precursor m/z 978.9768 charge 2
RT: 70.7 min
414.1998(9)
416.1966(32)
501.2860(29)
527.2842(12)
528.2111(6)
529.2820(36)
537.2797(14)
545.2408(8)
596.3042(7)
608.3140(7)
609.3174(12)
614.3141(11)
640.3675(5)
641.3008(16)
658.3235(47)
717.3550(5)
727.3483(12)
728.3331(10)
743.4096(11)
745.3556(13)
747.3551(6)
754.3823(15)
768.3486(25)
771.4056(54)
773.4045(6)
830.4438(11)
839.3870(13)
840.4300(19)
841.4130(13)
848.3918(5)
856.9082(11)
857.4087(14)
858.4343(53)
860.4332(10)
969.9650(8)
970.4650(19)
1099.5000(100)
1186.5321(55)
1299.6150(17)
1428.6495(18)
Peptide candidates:
1) MINGIELSPYAC[Carbamidomethyl]ANFTR (0.99)
Formula: C85H133N23O26S2
Error: +8.0 ppm
Bonds covered: 10 of 16
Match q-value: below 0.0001
Observed mass: 1955.939 Da
Order not shown by the fragments: M1-I2, N3-G4, P9-Y10, N14-R17
Assigned peaks:
- internal NGIE, 414.1998
- b4, 416.1966
- a5, 501.2860
- b5, 529.2820
- y4, 537.2797
- y5, 608.3140
- b6-NH3, 641.3008
- b6, 658.3235
- a7, 743.4096
- b7-NH3, 754.3823
- y6, 768.3486
- b7, 771.4056
- a8, 830.4438
- y7, 839.3870
- b8-H2O, 840.4300
- b8-NH3, 841.4130
- y15-NH3++, 848.3918
- y15++, 856.9082
- y15++ 13C, 857.4087
- b8, 858.4343
- prec-H2O++, 969.9650
- prec-NH3++, 970.4650
- y9, 1099.5000
- y10, 1186.5321
- y11, 1299.6150
- y12, 1428.6495

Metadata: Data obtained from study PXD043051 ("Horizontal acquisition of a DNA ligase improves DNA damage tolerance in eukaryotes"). The sample derives from Adineta vaga. The sample: material: whole animal soluble protein extract. Digest: trypsin. The instrument was timsTOF Pro.